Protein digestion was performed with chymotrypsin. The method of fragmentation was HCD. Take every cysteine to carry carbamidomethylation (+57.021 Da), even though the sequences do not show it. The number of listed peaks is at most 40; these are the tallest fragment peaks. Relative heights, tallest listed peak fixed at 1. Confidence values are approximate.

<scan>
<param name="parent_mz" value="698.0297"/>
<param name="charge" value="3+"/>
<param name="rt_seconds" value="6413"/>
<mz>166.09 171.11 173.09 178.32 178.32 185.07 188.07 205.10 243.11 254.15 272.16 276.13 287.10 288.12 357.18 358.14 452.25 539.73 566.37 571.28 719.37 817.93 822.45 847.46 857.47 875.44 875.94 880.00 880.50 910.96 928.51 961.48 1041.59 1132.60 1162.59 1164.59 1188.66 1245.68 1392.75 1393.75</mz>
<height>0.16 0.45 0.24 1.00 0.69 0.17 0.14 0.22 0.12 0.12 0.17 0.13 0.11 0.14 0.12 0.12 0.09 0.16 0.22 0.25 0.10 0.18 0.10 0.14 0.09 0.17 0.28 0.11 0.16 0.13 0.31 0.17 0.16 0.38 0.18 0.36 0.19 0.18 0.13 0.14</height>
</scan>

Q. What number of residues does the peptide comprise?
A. Length: 20 residues.

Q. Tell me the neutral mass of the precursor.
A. The value is 2091.067 Da, the product of (m/z − 1.00728) and 3.

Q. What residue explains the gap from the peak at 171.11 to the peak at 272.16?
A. With a residue mass of 101.05, threonine (T) matches the gap of 101.05.

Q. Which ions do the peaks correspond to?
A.
205.10  y1
276.13  y2
719.37  y6
847.46  y7
1132.60  y10
1245.68  y11
1392.75  y12
817.93  y15²⁺
875.44  y16²⁺
910.96  y17²⁺
961.48  y18²⁺
171.11  b2
272.16  b3
254.15  b3-H2O
243.11  int(GNA)
287.10  int(DGN)
288.12  int(TAD)
358.14  int(ADGN)
875.94  y16²⁺ M+1
1393.75  y12 M+1

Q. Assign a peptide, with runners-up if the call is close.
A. AVTADGNAFIGDIKDKVTAW
Reliability: 99%

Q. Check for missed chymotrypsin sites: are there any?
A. 1, C-terminal to F9.